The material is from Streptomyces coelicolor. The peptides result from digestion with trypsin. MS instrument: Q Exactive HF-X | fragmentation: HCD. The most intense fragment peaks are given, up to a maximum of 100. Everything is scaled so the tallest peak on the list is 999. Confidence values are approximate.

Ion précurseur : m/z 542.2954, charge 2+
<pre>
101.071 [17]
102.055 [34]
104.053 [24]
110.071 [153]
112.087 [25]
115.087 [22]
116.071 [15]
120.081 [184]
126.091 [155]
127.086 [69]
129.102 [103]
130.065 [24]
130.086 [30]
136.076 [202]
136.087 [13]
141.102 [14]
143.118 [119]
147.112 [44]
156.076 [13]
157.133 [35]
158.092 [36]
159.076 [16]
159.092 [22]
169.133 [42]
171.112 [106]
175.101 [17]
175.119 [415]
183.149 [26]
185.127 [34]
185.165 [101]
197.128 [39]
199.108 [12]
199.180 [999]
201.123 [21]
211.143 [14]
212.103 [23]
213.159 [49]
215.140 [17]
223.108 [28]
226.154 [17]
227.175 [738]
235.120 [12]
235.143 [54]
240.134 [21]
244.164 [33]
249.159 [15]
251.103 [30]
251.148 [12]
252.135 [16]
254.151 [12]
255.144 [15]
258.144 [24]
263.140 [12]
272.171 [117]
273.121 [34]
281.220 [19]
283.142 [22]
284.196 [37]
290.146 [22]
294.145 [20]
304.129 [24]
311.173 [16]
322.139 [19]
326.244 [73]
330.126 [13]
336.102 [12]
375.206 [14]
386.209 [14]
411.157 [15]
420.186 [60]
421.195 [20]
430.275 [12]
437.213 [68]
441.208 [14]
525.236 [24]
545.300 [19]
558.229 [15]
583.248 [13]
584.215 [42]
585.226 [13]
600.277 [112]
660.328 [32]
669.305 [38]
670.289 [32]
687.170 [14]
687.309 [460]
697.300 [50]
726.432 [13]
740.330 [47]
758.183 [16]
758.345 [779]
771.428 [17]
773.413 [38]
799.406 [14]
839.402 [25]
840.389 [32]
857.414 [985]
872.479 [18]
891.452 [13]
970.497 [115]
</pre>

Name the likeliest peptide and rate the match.
LLVASYFDR [0.99]

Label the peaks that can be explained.
y1 175.119; y2 290.146; y3 437.213; y4 600.277; y5 687.309; y6 758.345; y7 857.414; y8 970.497; b2 227.175; b3 326.244; y1-NH3 158.092; y2-NH3 273.121; y3-NH3 420.186; y4-NH3 583.248; y5-NH3 670.289; y6-H2O 740.330; y7-H2O 839.402; y7-NH3 840.389; b8-H2O 891.452; a2 199.180; internal VA-CO 143.118; internal AS 159.076; internal VA 171.112; internal LV-CO 185.165; internal LV 213.159; internal SY-CO 223.108; internal VAS-H2O 240.134; internal SY 251.103; internal VAS 258.144; internal LVA 284.196; internal ASY-H2O 304.129; internal ASY 322.139; R-NH3 immonium 112.087; F immonium 120.081; Y immonium 136.076

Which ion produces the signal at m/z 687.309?
Peak at m/z 687.309, assigned y5: the last 5 residues (SYFDR), charge 1+.

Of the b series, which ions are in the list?
b2 and b3.

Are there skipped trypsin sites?
Count: 0.

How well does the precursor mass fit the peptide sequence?
Compared with the calculated m/z (542.2953), the error amounts to +0.2 ppm.